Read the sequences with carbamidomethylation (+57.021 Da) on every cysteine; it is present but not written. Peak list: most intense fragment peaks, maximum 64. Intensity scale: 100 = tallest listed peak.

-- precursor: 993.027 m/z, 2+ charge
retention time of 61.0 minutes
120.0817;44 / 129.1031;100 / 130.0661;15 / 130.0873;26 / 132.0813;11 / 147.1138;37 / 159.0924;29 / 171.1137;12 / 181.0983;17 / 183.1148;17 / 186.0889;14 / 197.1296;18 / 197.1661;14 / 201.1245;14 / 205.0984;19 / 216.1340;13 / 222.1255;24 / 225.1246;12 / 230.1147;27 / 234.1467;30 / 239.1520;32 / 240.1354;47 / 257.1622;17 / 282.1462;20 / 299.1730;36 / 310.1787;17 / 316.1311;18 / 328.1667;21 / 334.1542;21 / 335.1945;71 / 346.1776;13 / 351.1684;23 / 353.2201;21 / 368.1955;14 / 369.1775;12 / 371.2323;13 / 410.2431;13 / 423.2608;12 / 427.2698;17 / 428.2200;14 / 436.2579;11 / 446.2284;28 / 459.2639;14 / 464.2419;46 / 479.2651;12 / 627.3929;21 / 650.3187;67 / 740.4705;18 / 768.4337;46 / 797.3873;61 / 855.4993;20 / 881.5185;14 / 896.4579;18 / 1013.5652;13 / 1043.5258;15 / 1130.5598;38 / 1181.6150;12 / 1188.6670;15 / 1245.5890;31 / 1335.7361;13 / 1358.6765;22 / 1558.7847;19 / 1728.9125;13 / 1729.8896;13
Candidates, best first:
1) KQGLSLIDSFVFWETSK, 99%
Modified residues: none
Calculated mass: 1984.0306 Da
Bond coverage: 13 of 16
Measured neutral mass: 1984.039 Da
Residues the ladder does not order: K1-Q2, G3-L4, S5-L6
Assignments:
147.1138	y1
234.1467	y2
335.1945	y3
464.2419	y4
650.3187	y5
797.3873	y6
896.4579	y7
1043.5258	y8
1130.5598	y9
1245.5890	y10
1358.6765	y11
1558.7847	y13
257.1622	b2
427.2698	b4
627.3929	b6
740.4705	b7
855.4993	b8
1188.6670	b11
1335.7361	b12
129.1031	y1-H2O
130.0873	y1-NH3
216.1340	y2-H2O
446.2284	y4-H2O
239.1520	b2-H2O
240.1354	b2-NH3
410.2431	b4-NH3
171.1137	GL internal
183.1148	LS-H2O internal
186.0889	QG internal
201.1245	LS internal
299.1730	QGL internal
316.1311	WE internal
371.2323	GLSL internal
120.0817	imm F
159.0924	imm W

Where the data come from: Source organism: Homo sapiens. The technique used to fragment the peptides was HCD.